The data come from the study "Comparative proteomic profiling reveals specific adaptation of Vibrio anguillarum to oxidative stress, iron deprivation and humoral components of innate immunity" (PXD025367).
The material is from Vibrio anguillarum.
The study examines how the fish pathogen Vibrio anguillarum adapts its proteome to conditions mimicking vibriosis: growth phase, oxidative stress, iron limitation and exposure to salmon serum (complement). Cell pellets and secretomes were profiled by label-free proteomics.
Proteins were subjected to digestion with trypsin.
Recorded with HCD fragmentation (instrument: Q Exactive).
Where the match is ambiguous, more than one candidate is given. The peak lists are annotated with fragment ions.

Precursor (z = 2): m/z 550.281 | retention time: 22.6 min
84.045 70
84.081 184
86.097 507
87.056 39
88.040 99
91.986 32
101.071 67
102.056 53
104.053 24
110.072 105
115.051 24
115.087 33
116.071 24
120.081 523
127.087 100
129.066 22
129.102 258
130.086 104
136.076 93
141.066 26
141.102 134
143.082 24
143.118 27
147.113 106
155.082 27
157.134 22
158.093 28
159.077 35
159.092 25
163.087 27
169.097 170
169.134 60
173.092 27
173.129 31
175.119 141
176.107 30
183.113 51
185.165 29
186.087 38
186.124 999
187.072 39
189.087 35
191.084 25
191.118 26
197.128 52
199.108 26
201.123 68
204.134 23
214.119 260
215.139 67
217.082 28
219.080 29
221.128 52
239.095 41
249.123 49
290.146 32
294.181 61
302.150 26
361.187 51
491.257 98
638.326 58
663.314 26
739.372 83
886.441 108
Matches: unknown